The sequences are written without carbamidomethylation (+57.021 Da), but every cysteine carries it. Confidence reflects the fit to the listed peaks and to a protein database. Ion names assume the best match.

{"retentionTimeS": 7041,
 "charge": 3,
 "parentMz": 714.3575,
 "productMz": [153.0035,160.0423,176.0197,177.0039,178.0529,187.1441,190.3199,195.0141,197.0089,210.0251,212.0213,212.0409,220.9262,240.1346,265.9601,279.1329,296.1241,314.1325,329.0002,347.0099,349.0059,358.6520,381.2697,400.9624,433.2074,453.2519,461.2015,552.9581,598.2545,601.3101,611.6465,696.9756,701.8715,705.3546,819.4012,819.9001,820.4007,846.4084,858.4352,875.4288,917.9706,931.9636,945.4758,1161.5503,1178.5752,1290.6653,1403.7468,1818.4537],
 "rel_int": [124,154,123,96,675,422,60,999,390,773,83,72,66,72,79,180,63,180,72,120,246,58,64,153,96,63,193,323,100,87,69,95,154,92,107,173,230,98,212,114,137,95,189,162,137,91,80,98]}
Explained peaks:
279.1329 → y2 +YP
601.3101 → b6
846.4084 → b9 +GST
945.4758 → b10 +V
1161.5503 → b12 +SE
701.8715 → b14^2 +KI
858.4352 → b17^2 +PTD
931.9636 → b18^2 +F
1178.5752 → y10-18
Possible sequences:
1. KGGPNFGSTVSEKIPTDFYP	fairly confident, 90%
Formula: C98H145N23O31; Calculated monoisotopic mass: 2140.0477 Da; Error: +1.4 ppm; Matched intensity: 15%; Bonds covered: 7 of 19; Protein's organism: Arabidopsis thaliana; Neutral mass: 2140.051 Da; Residues the ladder does not order: K1-F6, G7-T9, S11-E12, K13-I14, P15-D17, Y19-P20

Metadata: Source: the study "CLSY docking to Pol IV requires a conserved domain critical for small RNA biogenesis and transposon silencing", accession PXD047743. Sample origin: Arabidopsis thaliana. Sample conditions: material: flowers, immunoprecipitated. Proteolytic enzyme: trypsin. Tandem mass spectra were obtained on Q Exactive.